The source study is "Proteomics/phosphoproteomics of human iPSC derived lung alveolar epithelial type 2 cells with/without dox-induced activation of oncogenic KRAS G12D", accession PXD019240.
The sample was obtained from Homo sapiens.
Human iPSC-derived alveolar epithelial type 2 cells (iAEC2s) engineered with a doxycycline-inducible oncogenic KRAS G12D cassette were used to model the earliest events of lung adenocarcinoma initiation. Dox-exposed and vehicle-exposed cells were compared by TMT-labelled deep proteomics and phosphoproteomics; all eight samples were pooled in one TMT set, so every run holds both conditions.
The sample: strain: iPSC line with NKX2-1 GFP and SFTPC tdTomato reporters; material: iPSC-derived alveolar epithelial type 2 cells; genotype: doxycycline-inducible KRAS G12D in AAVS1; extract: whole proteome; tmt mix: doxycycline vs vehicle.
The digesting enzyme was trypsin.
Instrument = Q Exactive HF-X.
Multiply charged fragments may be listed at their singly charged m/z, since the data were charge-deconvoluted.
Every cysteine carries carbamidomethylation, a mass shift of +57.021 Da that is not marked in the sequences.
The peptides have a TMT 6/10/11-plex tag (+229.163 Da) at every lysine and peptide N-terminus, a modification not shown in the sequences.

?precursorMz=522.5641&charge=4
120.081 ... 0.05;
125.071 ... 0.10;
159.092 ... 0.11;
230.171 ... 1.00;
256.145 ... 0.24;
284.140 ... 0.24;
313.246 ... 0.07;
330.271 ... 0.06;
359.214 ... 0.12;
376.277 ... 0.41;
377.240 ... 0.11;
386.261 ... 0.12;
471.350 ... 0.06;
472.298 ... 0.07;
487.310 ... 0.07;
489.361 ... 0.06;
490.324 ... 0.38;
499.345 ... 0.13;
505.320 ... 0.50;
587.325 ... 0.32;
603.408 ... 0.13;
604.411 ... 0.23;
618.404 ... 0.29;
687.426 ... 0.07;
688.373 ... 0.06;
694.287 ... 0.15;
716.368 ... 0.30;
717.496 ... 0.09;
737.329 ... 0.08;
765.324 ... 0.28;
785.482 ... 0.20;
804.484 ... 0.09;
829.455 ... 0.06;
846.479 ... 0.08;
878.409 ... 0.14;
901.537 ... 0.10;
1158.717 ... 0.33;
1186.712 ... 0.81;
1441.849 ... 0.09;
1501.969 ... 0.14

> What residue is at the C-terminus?
K, that is, lysine.

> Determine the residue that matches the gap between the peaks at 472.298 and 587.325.
The separation is 115.027, consistent with aspartate (D) at residue mass 115.027.

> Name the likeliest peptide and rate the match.
1. ELDELKPWIEK | almost certain

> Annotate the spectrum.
{"y1 +K": 376.28, "y2 +E": 505.32, "y3 +I": 618.40, "y4 +W": 804.48, "y5 +P": 901.54, "b1 +E": 359.21, "b2 +L": 472.30, "b3 +D": 587.33, "b4 +E": 716.37, "b5 +L": 829.46, "b6 +K": 1186.71, "y2-H2O": 487.31, "a4": 688.37, "a6": 1158.72, "internal-PW-CO": 256.15, "internal-PW": 284.14, "internal-LK": 471.35, "immonium W": 159.09, "tag ion": 230.17}